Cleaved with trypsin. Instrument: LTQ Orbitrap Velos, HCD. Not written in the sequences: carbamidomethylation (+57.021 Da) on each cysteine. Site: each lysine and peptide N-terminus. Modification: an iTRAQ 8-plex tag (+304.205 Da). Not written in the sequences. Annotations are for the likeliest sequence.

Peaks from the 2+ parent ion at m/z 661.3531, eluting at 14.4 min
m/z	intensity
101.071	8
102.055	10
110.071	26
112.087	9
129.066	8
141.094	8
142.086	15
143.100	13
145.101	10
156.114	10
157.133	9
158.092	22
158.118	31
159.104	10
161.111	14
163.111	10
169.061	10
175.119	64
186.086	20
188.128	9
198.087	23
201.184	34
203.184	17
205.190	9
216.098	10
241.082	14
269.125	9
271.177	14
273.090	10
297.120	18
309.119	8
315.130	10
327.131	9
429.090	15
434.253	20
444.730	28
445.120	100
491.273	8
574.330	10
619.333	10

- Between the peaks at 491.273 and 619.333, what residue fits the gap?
  The gap equals 128.060 and corresponds to glutamine (Q), which has a residue mass of 128.059.

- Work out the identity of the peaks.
  175.119 → y1
574.330 → y6
444.730 → y9 2+
434.253 → b1
491.273 → b2
619.333 → b3
158.092 → y1-NH3
271.177 → y2-NH3
198.087 → internal AGS-H2O
216.098 → internal AGS
297.120 → internal GQE-H2O
315.130 → internal GQE
101.071 → imm(Q)
102.055 → imm(E)
112.087 → imm(R-NH3)

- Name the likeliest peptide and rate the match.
  EGQEAGSALR 99%